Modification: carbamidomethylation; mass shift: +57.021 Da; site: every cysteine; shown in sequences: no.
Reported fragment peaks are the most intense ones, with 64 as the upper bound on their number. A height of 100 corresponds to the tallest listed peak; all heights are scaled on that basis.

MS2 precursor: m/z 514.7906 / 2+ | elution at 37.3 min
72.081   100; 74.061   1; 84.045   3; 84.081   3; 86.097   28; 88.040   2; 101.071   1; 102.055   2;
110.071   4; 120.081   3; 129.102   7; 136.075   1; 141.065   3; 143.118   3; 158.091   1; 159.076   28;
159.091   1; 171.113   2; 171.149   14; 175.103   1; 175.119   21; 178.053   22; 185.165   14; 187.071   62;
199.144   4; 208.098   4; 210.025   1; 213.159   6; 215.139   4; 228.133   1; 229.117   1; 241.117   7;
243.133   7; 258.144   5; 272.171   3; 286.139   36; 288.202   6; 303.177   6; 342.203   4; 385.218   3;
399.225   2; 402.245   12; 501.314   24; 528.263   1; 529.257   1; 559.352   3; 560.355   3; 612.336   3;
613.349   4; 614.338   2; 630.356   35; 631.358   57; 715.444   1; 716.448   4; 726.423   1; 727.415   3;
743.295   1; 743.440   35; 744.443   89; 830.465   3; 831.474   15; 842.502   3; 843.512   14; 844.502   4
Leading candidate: DAVLEVVQR
Confidence in the match: near certain, 99%
Formula: C44H77N13O15
Precursor error: +0.4 ppm
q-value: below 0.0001
Source protein: Chaperone protein ClpB (clpB, A0A9R0P8C6)
Neutral mass: 1027.567 Da
Peak annotations: imm V at 72.081 | b2 at 187.071 | b3 at 286.139 | y6 at 743.440 | y5 at 630.356 | a2 at 159.076 | imm L/I at 86.097 | y4 at 501.314 | y1 at 175.119 | internal VL-CO at 185.165 | internal VV-CO at 171.149 | y3 at 402.245 | internal LE at 243.133 | y2 at 303.177 | internal VL at 213.159 | a3 at 258.144 | internal VLE at 342.203 | internal VV at 199.144 | internal LE-CO at 215.139 | y7 at 842.502 | internal AV-CO at 143.118 | y3-NH3 at 385.218 | imm E-H2O at 84.045 | imm E at 102.055 | a1 at 88.040 | internal AV at 171.113 | b4 at 399.225 | y1-NH3 at 158.091 | b5 at 528.263 | imm Q at 101.071 | internal VQ at 228.133 | internal EV at 229.117

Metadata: The sample is from Amycolatopsis mediterranei S699. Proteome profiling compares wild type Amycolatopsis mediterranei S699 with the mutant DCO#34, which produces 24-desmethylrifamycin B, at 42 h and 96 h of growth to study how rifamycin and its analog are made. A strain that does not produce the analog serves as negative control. Recorded for this sample: material: cells. The protein sample was treated with trypsin for digestion. Instrument for these spectra: Q Exactive.